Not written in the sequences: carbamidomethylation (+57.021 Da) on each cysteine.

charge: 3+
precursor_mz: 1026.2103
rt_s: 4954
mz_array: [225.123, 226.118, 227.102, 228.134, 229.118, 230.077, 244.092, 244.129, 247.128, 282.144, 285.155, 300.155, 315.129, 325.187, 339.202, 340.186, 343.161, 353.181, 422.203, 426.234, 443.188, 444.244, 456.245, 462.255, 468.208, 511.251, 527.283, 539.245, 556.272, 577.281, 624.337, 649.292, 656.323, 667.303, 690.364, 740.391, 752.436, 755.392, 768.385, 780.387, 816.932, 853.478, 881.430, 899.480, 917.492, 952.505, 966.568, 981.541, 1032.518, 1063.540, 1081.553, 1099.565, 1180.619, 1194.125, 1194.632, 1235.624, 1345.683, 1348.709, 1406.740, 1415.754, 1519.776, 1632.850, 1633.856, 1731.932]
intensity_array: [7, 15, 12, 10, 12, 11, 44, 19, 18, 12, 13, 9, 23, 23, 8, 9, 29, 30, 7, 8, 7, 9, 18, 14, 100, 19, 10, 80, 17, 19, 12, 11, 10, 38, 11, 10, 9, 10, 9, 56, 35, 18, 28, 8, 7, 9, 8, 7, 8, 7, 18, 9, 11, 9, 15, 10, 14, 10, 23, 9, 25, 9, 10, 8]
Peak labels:
| m/z | ion |
|---|---|
| 247.128 | y2 +ID |
| 462.255 | y4 +KS |
| 577.281 | y5 +D |
| 690.364 | y6 +I |
| 917.492 | y8 +NL |
| 1032.518 | y9 +D |
| 1345.683 | y12 +EAI |
| 225.123 | b2 +(-17.03)-QL |
| 282.144 | b3 +G |
| 353.181 | b4 +A |
| 468.208 | b5 +D |
| 539.245 | b6 +A |
| 667.303 | b7 +Q |
| 780.387 | b8 +L |
| 881.430 | b9 +T |
| 1235.624 | b12 +KPE |
| 1348.709 | b13 +I |
| 1519.776 | b15 +GN |
| 1632.850 | b16 +L |
| 816.932 | b16 2+ |
| 1731.932 | b17 +V |
| 1194.125 | b23 2+ |
| 1415.754 | b27 2+ |
| 229.118 | y2-H2O |
| 444.244 | y4-H2O |
| 899.480 | y8-H2O |
| 649.292 | b7-H2O |
| 1406.740 | b27-H2O 2+ |
| 325.187 | a4 |
| 511.251 | a6 |
| 227.102 | int(PE) |
| 228.134 | int(NL) |
| 230.077 | int(DN) |
| 244.092 | int(GAD) |
| 244.129 | int(DK) |
| 285.155 | int(IGN) |
| 300.155 | int(EIG) |
| 315.129 | int(DAQ) |
| 340.186 | int(PEI) |
| 343.161 | int(IDN) |
| 456.245 | int(TKPE) |
| 624.337 | int(PEIGNL) |
| 1194.632 | b23 2+ isotope |
| 1633.856 | b16 isotope |
Putative IDs:
1. (-17.03)-QLGADAQLTKPEIGNLVEAIDNLIDKSID, 0.99
PTMs: cyclisation to pyroglutamate on the N-terminus
Molecular formula: C134H222N34O48
Matched intensity: 81%
Cleavages seen: 19 of 28
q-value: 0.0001
Protein match: Stage 0 sporulation protein A homolog (cheV, C7G6V9)
Location: 274-302
Neutral mass: 3075.609 Da

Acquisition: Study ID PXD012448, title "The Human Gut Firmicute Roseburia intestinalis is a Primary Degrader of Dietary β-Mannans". Organism of origin: Roseburia intestinalis L1-82. Mid-exponential cultures; bead-beating lysis, TCA precipitation, SDS-PAGE cut into five slices, in-gel tryptic digestion, C18 ZipTip desalting; nanoLC-MS/MS on Q Exactive; MaxQuant label-free quantification. Sample details: strain: L1-82; genome: PRJNA30005; medium: YCFA with 0.5% glucose; time: mid-exponential phase. Digested with trypsin. These are HCD spectra acquired on Q Exactive.